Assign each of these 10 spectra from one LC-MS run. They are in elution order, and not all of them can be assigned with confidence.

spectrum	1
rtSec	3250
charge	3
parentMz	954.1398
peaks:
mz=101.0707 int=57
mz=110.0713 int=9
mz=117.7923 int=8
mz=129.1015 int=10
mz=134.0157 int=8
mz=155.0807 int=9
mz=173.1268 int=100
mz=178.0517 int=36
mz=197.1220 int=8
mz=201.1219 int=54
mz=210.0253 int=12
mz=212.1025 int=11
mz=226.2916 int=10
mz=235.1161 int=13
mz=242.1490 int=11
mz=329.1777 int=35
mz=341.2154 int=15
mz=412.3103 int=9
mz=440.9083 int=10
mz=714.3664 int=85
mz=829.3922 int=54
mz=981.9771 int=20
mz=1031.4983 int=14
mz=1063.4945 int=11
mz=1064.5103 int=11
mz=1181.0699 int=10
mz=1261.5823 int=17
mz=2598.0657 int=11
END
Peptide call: SLQATGLEVGSIQDVTPTPHN[Deamidated]GC[Carbamidomethyl]RPPK (tentative, 60%)
Ions assigned:
- a2, 173.13
- y6, 714.37
- imm Q, 101.07
- y7, 829.39
- b2, 201.12
- b3, 329.18
- y3, 341.22
- int PH, 235.12
- int LQ, 242.15
- y9, 1063.49
- y1-H2O, 129.10
- imm H, 110.07

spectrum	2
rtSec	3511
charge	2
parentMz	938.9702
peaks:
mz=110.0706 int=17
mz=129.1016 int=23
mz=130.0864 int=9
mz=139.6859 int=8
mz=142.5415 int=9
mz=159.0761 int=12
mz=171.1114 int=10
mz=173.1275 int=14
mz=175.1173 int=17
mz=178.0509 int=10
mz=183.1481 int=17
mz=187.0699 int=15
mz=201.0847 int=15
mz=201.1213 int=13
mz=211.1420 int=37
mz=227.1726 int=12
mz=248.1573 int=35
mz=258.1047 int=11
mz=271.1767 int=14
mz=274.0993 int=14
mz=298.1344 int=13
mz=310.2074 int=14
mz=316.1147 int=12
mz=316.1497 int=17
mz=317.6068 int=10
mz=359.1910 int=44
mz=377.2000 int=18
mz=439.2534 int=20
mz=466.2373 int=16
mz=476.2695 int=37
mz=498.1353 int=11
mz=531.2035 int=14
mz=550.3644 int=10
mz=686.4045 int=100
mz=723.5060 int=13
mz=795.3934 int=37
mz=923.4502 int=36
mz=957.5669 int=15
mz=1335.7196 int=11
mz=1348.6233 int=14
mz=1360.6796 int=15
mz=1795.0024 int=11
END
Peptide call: LSDAEGAGSMTGLPIVETK picked at isotope +1 (good, 90%)
Ions assigned:
- y6, 686.40
- y3-H2O, 359.19
- y4, 476.27
- y2, 248.16
- y1-H2O, 129.10
- int PIVE, 439.25
- y3, 377.20
- b3, 316.15
- y14, 1360.68
- y9, 957.57
- int SDA, 274.10
- a2, 173.13
- b2, 201.12
- b3-H2O, 298.13
- int DAE, 316.11
- int AEG, 258.10
- y1-NH3, 130.09

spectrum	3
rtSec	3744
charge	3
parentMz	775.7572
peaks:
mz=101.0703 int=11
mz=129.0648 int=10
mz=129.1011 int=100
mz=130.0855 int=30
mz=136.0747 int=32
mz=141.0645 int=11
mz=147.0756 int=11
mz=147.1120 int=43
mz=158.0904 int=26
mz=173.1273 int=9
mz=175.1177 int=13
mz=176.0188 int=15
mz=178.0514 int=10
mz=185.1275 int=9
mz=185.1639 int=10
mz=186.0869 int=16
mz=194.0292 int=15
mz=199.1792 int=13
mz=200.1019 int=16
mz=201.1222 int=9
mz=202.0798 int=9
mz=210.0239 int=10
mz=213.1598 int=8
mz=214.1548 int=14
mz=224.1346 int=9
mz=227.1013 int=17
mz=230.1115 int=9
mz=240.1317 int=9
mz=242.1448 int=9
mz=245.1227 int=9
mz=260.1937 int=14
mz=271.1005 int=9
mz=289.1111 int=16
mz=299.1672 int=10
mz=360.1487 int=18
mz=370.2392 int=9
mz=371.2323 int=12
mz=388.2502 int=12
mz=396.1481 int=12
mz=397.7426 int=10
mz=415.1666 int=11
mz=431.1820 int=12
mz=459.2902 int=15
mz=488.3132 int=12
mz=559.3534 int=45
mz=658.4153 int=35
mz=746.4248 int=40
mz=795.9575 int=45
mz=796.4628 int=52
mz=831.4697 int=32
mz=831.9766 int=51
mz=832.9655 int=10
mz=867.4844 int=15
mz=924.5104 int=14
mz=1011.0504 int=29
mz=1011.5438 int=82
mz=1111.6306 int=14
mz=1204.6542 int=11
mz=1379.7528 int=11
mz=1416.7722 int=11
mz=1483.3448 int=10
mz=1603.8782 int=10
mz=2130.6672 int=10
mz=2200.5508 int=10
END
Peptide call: FRSSNAAVLTEYRGLTVAQLK picked at isotope +1 (fair, 70%); else FRSSN[Deamidated]AAVLTEYRGLTVAQLK (speculative, 20%)
Ions assigned, assuming the first:
- y1-H2O, 129.10
- y19²⁺ M+1, 1011.54
- y14²⁺ M+1, 796.46
- y15²⁺ M+1, 831.98
- y14²⁺, 795.96
- y1, 147.11
- y13²⁺, 746.42
- imm Y, 136.07
- y15²⁺, 831.47
- y1-NH3, 130.09
- y19²⁺, 1011.05
- int SSNA, 360.15
- int SSN, 289.11
- y4, 459.29
- y2, 260.19
- y3-NH3, 371.23
- y3, 388.25
- imm Q, 101.07
- int VAQ, 299.17
- int SSN-H2O, 271.10
- y3-H2O, 370.24

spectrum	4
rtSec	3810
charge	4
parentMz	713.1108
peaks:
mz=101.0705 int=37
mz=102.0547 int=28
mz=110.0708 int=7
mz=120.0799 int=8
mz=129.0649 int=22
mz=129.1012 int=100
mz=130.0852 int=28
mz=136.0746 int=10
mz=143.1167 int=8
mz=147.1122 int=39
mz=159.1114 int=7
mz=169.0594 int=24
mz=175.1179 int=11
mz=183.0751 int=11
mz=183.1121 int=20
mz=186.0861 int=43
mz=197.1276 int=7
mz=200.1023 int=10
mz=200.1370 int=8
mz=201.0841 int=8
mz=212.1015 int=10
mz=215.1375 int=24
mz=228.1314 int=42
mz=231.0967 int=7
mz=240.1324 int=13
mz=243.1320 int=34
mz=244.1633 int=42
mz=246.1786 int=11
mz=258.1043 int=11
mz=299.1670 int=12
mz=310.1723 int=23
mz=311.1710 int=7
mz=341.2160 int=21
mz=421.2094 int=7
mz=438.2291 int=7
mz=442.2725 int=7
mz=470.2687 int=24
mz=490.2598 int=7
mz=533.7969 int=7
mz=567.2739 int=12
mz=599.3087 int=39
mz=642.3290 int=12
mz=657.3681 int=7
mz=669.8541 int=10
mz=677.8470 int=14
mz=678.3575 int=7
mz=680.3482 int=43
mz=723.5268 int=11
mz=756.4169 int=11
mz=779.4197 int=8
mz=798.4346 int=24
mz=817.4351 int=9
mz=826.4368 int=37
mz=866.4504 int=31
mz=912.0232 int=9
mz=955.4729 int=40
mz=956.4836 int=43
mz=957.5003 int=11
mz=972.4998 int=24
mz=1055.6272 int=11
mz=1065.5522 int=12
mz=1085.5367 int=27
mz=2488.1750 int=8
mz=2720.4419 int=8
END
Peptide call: REAIEGGIEKAEAAQTEAQSVLEQYK picked at isotope +1 (good, 95%)
Ions assigned:
- y1-H2O, 129.10
- y5, 680.35
- b9 M+1, 956.48
- int GGI, 228.13
- b9, 955.47
- b5, 599.31
- y1, 147.11
- imm Q, 101.07
- b8, 826.44
- y7, 866.45
- imm E, 102.05
- y1-NH3, 130.09
- a8, 798.43
- b4, 470.27
- y2, 310.17
- b13²⁺, 677.85
- y9, 1065.55
- b12²⁺, 642.33
- y4, 567.27
- imm Y, 136.07
- y6, 779.42
- a4, 442.27
- y3, 438.23
- y3-NH3, 421.21

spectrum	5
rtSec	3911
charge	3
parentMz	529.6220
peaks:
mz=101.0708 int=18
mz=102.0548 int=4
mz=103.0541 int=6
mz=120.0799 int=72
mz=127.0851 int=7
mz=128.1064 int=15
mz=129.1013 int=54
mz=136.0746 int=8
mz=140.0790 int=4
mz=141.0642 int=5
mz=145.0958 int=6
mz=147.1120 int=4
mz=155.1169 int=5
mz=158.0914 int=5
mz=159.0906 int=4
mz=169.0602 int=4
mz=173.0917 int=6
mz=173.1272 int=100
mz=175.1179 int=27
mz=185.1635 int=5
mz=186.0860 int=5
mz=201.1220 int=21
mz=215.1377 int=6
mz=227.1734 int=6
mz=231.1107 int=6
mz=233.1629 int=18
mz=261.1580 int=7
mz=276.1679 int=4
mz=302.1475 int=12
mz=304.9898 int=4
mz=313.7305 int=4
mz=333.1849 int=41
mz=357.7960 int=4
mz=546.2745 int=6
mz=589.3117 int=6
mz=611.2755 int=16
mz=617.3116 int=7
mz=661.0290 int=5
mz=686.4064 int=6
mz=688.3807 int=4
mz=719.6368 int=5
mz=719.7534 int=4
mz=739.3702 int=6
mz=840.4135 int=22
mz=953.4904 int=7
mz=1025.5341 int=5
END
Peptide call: TVLFTALTKYDGTR picked at isotope +1 (firm, 99%)
Ions assigned:
- a2, 173.13
- imm F, 120.08
- y3, 333.18
- y1, 175.12
- y7, 840.41
- b2, 201.12
- int LF-CO, 233.16
- y5, 611.28
- imm Y, 136.07
- y8, 953.49
- int LF, 261.16
- y6, 739.37
- int TA, 173.09
- int LT, 215.14
- int TA-CO, 145.10
- y1-NH3, 158.09
- y2, 276.17

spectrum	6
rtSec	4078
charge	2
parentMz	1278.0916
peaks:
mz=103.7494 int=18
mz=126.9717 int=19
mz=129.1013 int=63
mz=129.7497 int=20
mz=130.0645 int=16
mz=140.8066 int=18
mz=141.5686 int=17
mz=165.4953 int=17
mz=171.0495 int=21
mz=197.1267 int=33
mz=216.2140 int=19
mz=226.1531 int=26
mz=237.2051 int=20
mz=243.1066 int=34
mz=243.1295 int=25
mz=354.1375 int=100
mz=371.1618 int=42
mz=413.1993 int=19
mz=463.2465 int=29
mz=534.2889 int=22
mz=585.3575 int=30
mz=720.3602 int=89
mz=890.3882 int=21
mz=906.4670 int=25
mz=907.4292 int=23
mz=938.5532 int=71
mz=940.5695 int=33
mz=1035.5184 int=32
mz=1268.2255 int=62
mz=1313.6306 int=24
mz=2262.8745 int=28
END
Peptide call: QNQYQPMSTEDQVVSVWAGTTGK picked at isotope +1 (good, 90%)
Ions assigned:
- b3-NH3, 354.14
- y7, 720.36
- y1-H2O, 129.10
- b3, 371.16
- b2, 243.11
- y5, 463.25
- y9, 906.47
- y6, 534.29
- b7, 890.39

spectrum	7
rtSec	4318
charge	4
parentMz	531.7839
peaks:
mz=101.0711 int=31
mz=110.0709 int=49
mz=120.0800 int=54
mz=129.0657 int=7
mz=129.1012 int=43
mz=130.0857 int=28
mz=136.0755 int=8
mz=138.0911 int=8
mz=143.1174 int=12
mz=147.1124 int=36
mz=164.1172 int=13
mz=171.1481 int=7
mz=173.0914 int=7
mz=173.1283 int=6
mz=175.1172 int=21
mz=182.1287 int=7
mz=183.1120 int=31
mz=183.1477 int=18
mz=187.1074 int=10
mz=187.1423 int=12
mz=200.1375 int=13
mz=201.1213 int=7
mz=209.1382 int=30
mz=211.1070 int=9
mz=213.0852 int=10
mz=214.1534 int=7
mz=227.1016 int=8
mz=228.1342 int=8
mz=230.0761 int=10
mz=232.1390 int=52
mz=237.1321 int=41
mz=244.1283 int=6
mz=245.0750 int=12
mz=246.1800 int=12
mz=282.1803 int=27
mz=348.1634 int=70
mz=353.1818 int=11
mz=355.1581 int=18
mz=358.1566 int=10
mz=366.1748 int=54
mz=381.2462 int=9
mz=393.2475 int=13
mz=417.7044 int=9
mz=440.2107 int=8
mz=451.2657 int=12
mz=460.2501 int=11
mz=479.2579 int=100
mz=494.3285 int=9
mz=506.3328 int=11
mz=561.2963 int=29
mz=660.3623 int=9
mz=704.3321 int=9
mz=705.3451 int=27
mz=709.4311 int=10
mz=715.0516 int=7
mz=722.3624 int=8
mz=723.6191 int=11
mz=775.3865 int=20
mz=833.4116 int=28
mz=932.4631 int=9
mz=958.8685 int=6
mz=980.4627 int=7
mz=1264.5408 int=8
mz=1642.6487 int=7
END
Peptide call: HVEIPEQVVQVNDEIFVK picked at isotope +2 (firm, 98%)
Ions assigned:
- b4, 479.26
- b3-H2O, 348.16
- b3, 366.17
- imm F, 120.08
- imm H, 110.07
- y1-H2O, 129.10
- b2, 237.13
- y1, 147.11
- imm Q, 101.07
- a2, 209.14
- b7, 833.41
- y1-NH3, 130.09
- b6, 705.35
- int PEQ, 355.16
- y3, 393.25
- int QV-CO, 200.14
- int DE, 245.08
- a4, 451.27
- y2, 246.18
- y4, 506.33
- b6²⁺, 353.18
- int DEI, 358.16
- int ND, 230.08
- int QV, 228.13
- int PE, 227.10

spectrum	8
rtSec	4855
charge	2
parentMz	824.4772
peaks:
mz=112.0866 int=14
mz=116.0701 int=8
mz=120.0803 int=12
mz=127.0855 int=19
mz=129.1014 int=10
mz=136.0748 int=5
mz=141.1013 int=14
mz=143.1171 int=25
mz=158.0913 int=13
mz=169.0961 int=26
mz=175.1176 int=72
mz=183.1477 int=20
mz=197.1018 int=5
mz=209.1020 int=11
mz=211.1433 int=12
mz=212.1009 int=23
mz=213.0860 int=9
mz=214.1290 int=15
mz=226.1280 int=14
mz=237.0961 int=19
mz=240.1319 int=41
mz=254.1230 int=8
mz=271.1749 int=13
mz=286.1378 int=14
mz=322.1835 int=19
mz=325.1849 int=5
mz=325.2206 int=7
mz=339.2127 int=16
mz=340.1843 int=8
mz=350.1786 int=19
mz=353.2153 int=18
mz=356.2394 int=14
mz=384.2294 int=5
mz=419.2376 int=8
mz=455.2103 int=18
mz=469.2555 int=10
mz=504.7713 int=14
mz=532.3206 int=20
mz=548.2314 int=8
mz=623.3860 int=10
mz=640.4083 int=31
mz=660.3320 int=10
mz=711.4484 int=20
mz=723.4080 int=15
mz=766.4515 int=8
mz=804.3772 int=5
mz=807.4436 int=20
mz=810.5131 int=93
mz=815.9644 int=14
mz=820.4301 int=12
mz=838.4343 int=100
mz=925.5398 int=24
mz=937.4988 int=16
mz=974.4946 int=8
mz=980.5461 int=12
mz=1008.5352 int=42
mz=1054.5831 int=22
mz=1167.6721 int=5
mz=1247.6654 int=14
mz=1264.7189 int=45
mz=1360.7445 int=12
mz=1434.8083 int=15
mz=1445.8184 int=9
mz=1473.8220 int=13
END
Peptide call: [Carbamidomethyl]-RGLPLEDVAPAALLR (fair, 70%)
Ions assigned:
- b7, 838.43
- y8, 810.51
- y1, 175.12
- y12, 1264.72
- b9, 1008.54
- int APA, 240.13
- y6, 640.41
- int AP, 169.10
- y9, 925.54
- y10, 1054.58
- y7, 711.45
- int LP-CO, 183.15
- int PLED, 455.21
- int PAAL, 353.22
- b8, 937.50
- b1, 214.13
- y14, 1434.81
- b6, 723.41
- imm R-NH3, 112.09
- b12, 1247.67
- a3, 356.24
- int DVA, 286.14
- parent-NH3²⁺, 815.96
- int AP-CO, 141.10
- b9²⁺, 504.77
- y1-NH3, 158.09
- y2-NH3, 271.17
- b14, 1473.82
- a9, 980.55
- b13, 1360.74
- int LP, 211.14
- b7-H2O, 820.43
- b8²⁺, 469.26
- y6-NH3, 623.39
- int PLE, 340.18
- b2-NH3, 254.12
- b3, 384.23
- y11, 1167.67

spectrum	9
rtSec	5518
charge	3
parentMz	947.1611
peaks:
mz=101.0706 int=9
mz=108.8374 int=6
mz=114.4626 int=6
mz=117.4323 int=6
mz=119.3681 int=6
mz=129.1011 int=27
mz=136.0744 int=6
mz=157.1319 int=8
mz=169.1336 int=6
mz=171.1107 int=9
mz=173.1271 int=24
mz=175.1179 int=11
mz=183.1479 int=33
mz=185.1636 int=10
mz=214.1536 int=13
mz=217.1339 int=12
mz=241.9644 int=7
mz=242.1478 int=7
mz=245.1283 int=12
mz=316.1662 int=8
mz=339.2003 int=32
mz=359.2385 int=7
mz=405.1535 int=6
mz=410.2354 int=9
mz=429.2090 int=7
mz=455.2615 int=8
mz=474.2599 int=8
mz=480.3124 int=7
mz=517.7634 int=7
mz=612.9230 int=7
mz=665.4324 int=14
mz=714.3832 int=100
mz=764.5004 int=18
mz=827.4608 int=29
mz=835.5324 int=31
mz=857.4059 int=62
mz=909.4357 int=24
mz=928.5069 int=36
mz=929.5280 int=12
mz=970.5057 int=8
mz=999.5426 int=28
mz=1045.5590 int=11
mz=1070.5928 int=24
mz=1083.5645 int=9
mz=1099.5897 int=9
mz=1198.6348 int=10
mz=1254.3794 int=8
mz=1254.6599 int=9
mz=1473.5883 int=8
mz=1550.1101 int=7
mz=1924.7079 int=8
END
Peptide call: MLAALGDQGVTEPFPIQAATLPNSLAGR picked at isotope +1 (good, 90%)
Ions assigned:
- y7, 714.38
- b9, 857.41
- y9, 928.51
- int PIQ, 339.20
- y8, 827.46
- y10, 999.54
- int IQ-CO, 214.15
- a2, 217.13
- b2, 245.13
- y1, 175.12
- y12, 1198.63
- imm Q, 101.07
- int PIQA, 410.24
- int LG, 171.11
- b3, 316.17
- int PFPI, 455.26
- int IQ, 242.15

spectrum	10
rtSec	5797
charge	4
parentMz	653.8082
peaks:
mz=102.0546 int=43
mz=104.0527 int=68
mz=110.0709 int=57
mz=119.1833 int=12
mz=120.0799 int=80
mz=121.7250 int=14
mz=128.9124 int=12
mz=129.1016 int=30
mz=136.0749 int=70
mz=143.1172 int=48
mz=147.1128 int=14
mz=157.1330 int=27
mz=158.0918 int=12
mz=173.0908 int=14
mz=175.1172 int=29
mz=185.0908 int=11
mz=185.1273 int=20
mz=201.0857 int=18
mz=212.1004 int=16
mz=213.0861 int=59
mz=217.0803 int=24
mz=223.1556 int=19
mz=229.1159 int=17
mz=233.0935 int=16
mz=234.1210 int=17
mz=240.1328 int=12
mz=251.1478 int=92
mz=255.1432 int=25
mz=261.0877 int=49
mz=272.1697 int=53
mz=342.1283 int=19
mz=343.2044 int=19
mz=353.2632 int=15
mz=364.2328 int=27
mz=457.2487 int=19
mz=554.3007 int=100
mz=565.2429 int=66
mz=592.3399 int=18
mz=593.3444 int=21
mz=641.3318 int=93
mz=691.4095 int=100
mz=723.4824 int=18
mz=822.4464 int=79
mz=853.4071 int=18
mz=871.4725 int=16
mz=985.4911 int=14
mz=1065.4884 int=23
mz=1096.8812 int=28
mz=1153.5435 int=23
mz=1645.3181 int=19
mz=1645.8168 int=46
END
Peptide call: LHILDVMMEAIDTPDEM[Oxidation]SPNAPR picked at isotope +1 (good, 95%)
Ions assigned:
- y5, 554.30
- b6, 691.41
- y6, 641.33
- b2, 251.15
- b7, 822.45
- imm M, 104.05
- y10²⁺, 565.24
- int PD, 213.09
- imm H, 110.07
- y2, 272.17
- int ME, 261.09
- imm E, 102.05
- y1, 175.12
- int AI-CO, 157.13
- b3, 364.23
- y2-NH3, 255.14
- int DT, 217.08
- y10-CH4SO, 1065.49
- b5 M+1, 593.34
- int AI, 185.13
- y3, 343.20
- y4, 457.25
- int PDE, 342.13
- a2, 223.16
- int EA, 201.09
- y8-CH4SO, 853.41
- b5, 592.34
- int LD, 229.12
- int PN, 212.10
- int ME-CO, 233.09
- int EA-CO, 173.09
- y1-NH3, 158.09
- int SP, 185.09

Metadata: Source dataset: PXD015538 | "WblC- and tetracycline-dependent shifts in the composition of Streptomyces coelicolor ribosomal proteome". Source species: Streptomyces coelicolor A3(2). Conditions of this sample: strain: A3(2); material: 70S ribosome fraction; genotype: wild type; treatment: untreated. The protein sample was treated with trypsin for digestion. Data were collected with HCD fragmentation on Q Exactive.